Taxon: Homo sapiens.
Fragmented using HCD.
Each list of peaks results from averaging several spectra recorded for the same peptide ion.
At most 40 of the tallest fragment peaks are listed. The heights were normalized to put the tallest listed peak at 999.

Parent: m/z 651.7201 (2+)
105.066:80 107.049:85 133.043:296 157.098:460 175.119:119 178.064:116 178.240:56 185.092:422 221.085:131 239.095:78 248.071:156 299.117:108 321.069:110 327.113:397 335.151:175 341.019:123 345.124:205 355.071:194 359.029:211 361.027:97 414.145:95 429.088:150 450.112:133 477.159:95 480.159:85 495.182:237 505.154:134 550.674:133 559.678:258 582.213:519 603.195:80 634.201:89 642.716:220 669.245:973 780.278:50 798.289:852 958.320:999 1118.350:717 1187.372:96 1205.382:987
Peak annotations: 133.043 C(cam) immonium, 157.098 a2, 175.119 y1, 185.092 b2, 248.071 SC(cam) internal, 321.069 C(cam)C(cam) internal, 327.113 b3-H2O, 335.151 y2, 345.124 b3, 450.112 C(cam)C(cam)E internal, 477.159 a4, 495.182 y3, 505.154 b4, 550.674 y8-H2O(2+), 559.678 y8(2+), 582.213 y4, 603.195 y9(2+), 634.201 b5, 642.716 prec-H2O(2+), 669.245 y5, 780.278 y6-H2O, 798.289 y6, 958.320 y7, 1118.350 y8, 1187.372 y9-H2O, 1205.382 y9
Proposed peptide: PSC(cam)C(cam)ESSC(cam)C(cam)R
Probability correct: 99%
PTMs: carbamidomethylation on C3, carbamidomethylation on C4, carbamidomethylation on C8 and carbamidomethylation on C9; Theoretical neutral mass: 1301.4257 Da; Cleavages seen: 9 of 9